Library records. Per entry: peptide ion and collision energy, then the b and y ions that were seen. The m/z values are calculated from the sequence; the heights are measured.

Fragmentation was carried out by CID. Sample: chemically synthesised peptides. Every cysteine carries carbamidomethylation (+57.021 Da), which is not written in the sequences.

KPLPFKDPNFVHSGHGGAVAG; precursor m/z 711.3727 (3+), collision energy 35
226.155	3	b2+
246.145	2	y3+
292.184	1	b5++
313.156	4	y8++
317.182	2	y4+
339.239	7	b3+
356.231	3	b6++
374.203	3	y5+
413.745	4	b7++
425.202	7	y10++
431.225	3	y6+
436.292	2	b4+
462.271	2	b8++
519.293	2	b9++
548.270	7	y12++
568.284	6	y7+
583.360	13	b5+
592.827	8	b10++
605.292	10	y13++
653.818	100	y14++
754.406	6	b13++
775.379	6	y16++
782.917	3	b14++
826.482	35	b7+
849.396	24	y10+
851.447	15	b15++
879.957	9	b16++
897.440	28	y18++
908.468	5	b17++
923.535	6	b8+
943.987	20	b18++
948.465	4	y11+
953.982	9	y19++
993.521	30	b19++
1002.508	25	y20++
1037.578	2	b9+
1095.533	4	y12+
1184.646	2	b10+
1209.576	9	y13+
1283.715	2	b11+
1306.629	2	y14+
1421.656	1	y15+
1549.751	1	y16+

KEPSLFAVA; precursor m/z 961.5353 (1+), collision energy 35
407.229	2	y4+
442.230	1	b4+
520.313	1	y5+
555.314	12	b5+
702.382	19	b6+
704.398	31	y7+
773.419	29	b7+
833.440	3	y8+
872.488	100	b8+

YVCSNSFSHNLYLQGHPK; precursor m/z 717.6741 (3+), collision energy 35
244.166	2	y2+
263.139	4	b2+
283.656	1	y5++
340.198	1	y6++
381.224	1	y3+
421.730	1	y7++
423.170	3	b3+
438.246	2	y4+
510.202	1	b4+
535.293	1	y9++
541.722	1	b9++
566.305	3	y5+
598.743	1	b10++
603.823	2	y10++
624.245	4	b5+
647.339	2	y11++
655.285	3	b11++
679.389	7	y6+
736.817	1	b12++
764.389	4	y13++
793.359	1	b13++
821.410	8	y14++
842.452	5	y7+
857.388	1	b14++
858.345	1	b7+
864.926	20	y15++
885.899	1	b15++
944.942	100	y16++
945.377	100	b8+
954.428	6	b16++
955.536	2	y8+
994.476	2	y17++
1002.955	1	b17++
1069.579	1	y9+
1082.436	1	b9+
1196.479	1	b10+
1206.638	1	y10+
1293.670	1	y11+
1309.563	1	b11+
1472.626	1	b12+
1527.770	1	y13+
1585.710	1	b13+
1770.790	1	b15+

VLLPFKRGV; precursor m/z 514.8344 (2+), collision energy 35
175.108	1	y2+
213.160	32	b2+
230.156	1	y4++
303.690	2	y5++
326.244	8	b3+
331.209	3	y3+
352.216	41	y6++
408.758	73	y7++
423.297	1	b4+
427.784	4	b7++
456.295	4	b8++
459.304	3	y4+
465.300	22	y8++
570.365	1	b5+
606.372	5	y5+
698.460	1	b6+
703.425	100	y6+
816.509	15	y7+
854.561	1	b7+
911.583	1	b8+
929.593	1	y8+

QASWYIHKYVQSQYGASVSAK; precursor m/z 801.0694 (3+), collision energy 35
246.145	2	y5++
281.663	2	y6++
287.135	2	b3+
305.182	10	y3+
310.174	7	y7++
404.250	14	y4+
443.714	1	b7++
473.214	4	b4+
491.282	16	y5+
499.251	11	y10++
562.320	14	y6+
563.280	14	y11++
589.293	7	b9++
612.815	6	y12++
619.341	92	y7+
636.278	11	b5+
638.827	12	b10++
694.346	38	y13++
702.857	12	b11++
746.373	26	b12++
749.362	8	b6+
758.394	64	y14++
782.404	100	y8+
883.465	99	y16++
886.421	9	b7+
891.934	33	b14++
910.463	23	y9+
920.444	6	b15++
955.963	1	b16++
964.997	19	y17++
997.495	72	y10+
999.479	18	b17++
1014.516	5	b8+
1049.013	2	b18++
1092.529	17	b19++
1125.553	57	y11+
1137.071	2	y20++
1177.579	10	b9+
1224.622	16	y12+
1276.647	3	b10+
1387.685	18	y13+
1515.780	1	y14+
1782.860	1	b14+

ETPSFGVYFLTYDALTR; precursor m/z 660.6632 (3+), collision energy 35
195.129	1	y3++
230.648	1	y4++
231.098	7	b2+
276.167	39	y2+
288.161	3	y5++
328.150	3	b3+
369.693	7	y6++
389.251	25	y3+
415.182	6	b4+
420.217	19	y7++
460.288	29	y4+
476.759	11	y8++
550.293	13	y9++
562.251	30	b5+
575.315	81	y5+
619.272	7	b6+
631.824	100	y10++
681.359	18	y11++
709.869	35	y12++
718.341	31	b7+
738.378	84	y6+
783.404	12	y13++
839.426	81	y7+
875.446	62	y15++
881.404	22	b8+
925.970	7	y16++
952.510	14	y8+
1028.472	19	b9+
1099.578	4	y9+
1141.556	9	b10+
1242.604	4	b11+
1262.642	1	y10+
1361.710	1	y11+
1405.667	1	b12+
1520.694	1	b13+
1591.731	3	b14+

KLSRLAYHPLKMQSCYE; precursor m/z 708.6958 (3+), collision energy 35
242.186	2	b2+
243.163	1	b4++
311.124	25	y2+
329.218	1	b3+
335.224	1	b6++
416.756	2	b7++
471.154	48	y3+
473.194	1	y7++
485.285	100	b8++
485.319	100	b4+
529.736	3	y8++
533.811	9	b9++
558.186	13	y4+
578.262	41	y9++
590.353	25	b10++
598.404	10	b5+
646.792	8	y10++
654.401	49	b11++
669.441	8	b6+
686.245	8	y5+
719.921	5	b12++
728.323	11	y11++
783.951	47	b13++
817.286	8	y6+
820.384	2	y13++
827.466	20	b14++
832.504	17	b7+
898.435	11	y14++
907.482	64	b15++
941.951	9	y15++
945.380	16	y7+
969.563	80	b8+
989.013	42	b16++
998.493	14	y16++
1058.464	7	y8+
1066.616	1	b9+
1155.517	57	y9+
1179.700	2	b10+
1292.576	1	y10+
1438.835	1	b12+
1455.640	1	y11+
1526.677	1	y12+